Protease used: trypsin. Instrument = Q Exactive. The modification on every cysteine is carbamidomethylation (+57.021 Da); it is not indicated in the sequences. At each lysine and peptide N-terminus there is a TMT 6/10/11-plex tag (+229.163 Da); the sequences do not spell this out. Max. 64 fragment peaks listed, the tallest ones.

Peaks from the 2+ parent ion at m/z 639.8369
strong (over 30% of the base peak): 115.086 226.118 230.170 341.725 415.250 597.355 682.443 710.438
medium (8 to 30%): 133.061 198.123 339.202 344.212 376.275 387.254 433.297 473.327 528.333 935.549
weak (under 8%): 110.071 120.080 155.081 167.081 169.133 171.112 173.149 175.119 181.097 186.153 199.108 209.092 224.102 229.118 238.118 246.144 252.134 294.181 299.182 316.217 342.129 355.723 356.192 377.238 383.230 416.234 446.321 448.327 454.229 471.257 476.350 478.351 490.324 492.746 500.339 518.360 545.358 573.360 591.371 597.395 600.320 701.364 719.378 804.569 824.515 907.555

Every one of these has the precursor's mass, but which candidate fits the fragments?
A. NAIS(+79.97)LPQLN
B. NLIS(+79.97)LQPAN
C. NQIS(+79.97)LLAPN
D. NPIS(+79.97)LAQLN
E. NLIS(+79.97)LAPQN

The answer is A. Totals of matched b and y ions: 6 for A, 2 for B, 2 for C, 3 for D and 2 for E.

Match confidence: 0.99
Ion assignments:
  710.438 b_5-H3PO4+
  597.355 b_4-H3PO4+
  226.118 internal PQ
  415.250 b_2+
  230.170 intact tag
  344.212 b_1+
  528.333 b_3+
  133.061 y_1+
  935.549 b_7-H3PO4+
  387.254 a_2+
  198.123 internal PQ-CO
  339.202 internal LPQ
  500.339 a_3+
  471.257 y_4+
  229.118 y_2-NH3+
  454.229 y_4-NH3+
  246.144 y_2+
  356.192 y_3-H2O+
  316.217 a_1+